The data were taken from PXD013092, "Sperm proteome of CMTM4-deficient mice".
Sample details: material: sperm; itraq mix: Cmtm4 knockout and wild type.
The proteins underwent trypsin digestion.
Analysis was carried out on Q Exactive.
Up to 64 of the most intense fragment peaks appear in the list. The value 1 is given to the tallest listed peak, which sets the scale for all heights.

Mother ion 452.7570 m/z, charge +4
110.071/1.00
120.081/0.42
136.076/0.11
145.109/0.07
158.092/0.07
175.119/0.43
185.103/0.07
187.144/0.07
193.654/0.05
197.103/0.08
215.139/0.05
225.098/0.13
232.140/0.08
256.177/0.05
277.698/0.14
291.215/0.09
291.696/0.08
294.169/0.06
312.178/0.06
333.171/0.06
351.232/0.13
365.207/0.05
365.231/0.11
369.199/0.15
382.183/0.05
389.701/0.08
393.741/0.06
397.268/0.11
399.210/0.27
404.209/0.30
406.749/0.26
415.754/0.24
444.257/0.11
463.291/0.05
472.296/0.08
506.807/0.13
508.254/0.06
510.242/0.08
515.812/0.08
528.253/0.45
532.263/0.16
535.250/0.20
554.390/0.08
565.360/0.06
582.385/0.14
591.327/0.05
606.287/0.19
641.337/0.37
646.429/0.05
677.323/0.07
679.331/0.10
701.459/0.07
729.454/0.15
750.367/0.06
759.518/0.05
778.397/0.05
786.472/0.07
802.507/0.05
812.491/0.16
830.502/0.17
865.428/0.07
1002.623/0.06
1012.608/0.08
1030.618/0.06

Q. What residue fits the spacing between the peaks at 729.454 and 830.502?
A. They sit 101.048 apart, and that matches threonine (T) (residue mass 101.048).

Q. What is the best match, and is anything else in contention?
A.
* (itraq4)-RLPAFTLSHLESHR	99%

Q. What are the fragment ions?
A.
110.071	imm. H
528.253	y_4
175.119	y_1
120.081	imm. F
641.337	y_5
399.210	y_3
406.749	b_6-H2O 2+
415.754	b_6 2+
830.502	b_6
812.491	b_6-H2O
729.454	b_5
582.385	b_4
225.098	SH internal
506.807	b_8-H2O 2+
365.231	b_5 2+
397.268	b_2-NH3
510.242	y_4-H2O
197.103	SH-CO internal
515.812	b_8 2+
291.696	b_4 2+
472.296	b_7 2+
389.701	y_6 2+
1012.608	b_8-H2O
554.390	a_4
865.428	y_7
158.092	y_1-NH3
187.144	TL-CO internal
145.109	cleaved tag
701.459	a_5
1030.618	b_8
294.169	y_2-H2O
565.360	b_4-NH3
1002.623	a_8
312.178	y_2
802.507	a_6
215.139	TL internal
778.397	y_6
256.177	b_3 2+
382.183	y_3-NH3
463.291	b_7-H2O 2+

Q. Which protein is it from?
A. BOS complex subunit NCLN (Ncln, Q8VCM8), residues 379 to 392.

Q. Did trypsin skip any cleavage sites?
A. Yes, 1; the enzyme did not cut after R1.

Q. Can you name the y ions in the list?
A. y1, y2, y3, y4, y5, y6 and y7.